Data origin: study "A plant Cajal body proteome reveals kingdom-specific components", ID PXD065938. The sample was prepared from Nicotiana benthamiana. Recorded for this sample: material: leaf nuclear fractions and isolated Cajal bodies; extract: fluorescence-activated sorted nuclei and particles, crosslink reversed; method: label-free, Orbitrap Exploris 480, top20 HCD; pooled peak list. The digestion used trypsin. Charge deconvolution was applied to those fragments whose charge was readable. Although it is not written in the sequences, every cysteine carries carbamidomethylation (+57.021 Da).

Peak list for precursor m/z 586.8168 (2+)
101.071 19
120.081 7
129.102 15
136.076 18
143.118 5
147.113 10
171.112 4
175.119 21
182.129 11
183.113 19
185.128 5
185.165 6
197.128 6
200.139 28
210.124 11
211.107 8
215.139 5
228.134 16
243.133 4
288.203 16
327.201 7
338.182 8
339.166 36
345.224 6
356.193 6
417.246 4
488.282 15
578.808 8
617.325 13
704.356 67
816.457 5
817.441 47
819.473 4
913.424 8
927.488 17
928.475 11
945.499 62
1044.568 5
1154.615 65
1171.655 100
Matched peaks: y1 +R = 175.119; y2 +I = 288.203; y3 +E = 417.246; y4 +A = 488.282; y5 +E = 617.325; y6 +S = 704.356; y7 +L = 817.441; y8 +Q = 945.499; y9 +V = 1044.568; b2 +QV = 228.134; b3 +Q = 356.193; y8-H2O = 927.488; y8-NH3 = 928.475; b2-H2O = 210.124; b2-NH3 = 211.107; b3-H2O = 338.182; b3-NH3 = 339.166; a1 = 101.071; a2 = 200.139; internal EI-CO = 215.139; internal EI = 243.133
What it could be: {"QVQLSEAEIR": "99%"}
Modifications: none; Calculated mass: 1171.6197 Da; Explained intensity: 58%; Cleavages seen: 9 of 9; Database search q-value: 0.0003; Precursor neutral mass: 1171.619 Da; Stretches of unproven order: none